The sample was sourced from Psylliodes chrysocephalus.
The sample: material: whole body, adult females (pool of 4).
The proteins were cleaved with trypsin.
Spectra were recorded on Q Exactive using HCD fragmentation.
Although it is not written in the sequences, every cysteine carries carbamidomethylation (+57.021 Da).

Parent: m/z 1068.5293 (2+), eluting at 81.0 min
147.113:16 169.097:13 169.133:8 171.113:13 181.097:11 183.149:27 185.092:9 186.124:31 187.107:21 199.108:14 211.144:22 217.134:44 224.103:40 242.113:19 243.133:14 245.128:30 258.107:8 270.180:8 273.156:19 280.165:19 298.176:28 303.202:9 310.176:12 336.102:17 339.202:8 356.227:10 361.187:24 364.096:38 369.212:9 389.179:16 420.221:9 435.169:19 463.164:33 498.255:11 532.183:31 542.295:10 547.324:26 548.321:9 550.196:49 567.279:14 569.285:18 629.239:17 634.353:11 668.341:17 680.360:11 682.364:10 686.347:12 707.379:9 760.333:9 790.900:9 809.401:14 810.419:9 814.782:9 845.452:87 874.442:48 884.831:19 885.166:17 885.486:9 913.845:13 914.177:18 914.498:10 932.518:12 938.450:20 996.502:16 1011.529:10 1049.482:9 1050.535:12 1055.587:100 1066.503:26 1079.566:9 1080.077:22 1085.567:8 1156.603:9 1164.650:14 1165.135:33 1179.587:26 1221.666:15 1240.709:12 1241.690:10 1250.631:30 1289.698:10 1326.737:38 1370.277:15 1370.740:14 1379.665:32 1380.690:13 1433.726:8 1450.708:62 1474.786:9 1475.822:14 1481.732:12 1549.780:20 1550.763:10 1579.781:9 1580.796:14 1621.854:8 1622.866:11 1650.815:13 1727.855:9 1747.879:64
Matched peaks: 147.113 y1 | 224.103 b3-H2O | 242.113 b3 | 280.165 int(PTV-H2O) | 298.176 int(PTV) | 310.176 y2 | 361.187 a4 | 369.212 int(PTVA) | 389.179 b4 | 420.221 y3-H2O | 498.255 int(PTVAE) | 542.295 int(PFPTV) | 567.279 y4 | 668.341 b7-H2O | 680.360 y5 | 686.347 b7 | 809.401 y6 | 874.442 y15^2 | 938.450 y7 | 996.502 y17^2 | 1049.482 y8-NH3 | 1066.503 y8 | 1179.587 y9 | 1250.631 y10 | 1379.665 y11 | 1450.708 y12 | 1549.780 y13 | 1650.815 y14 | 1747.879 y15
Candidates, best first:
* GSPFPTVAEAIQEELEQYK [0.99]
Modifications: none; Chemical formula: C96H146N22O33; Monoisotopic mass: 2135.0423 Da; Precursor mass error: +0.8 ppm; Cleavages seen: 16 of 18; From protein: Protein sly1 homolog (PSYICH_LOCUS4762, A0A9P0CQA4); Protein positions: 312-330; Species: Psylliodes chrysocephalus; Order taken from the database: G1-S2, E16-Q17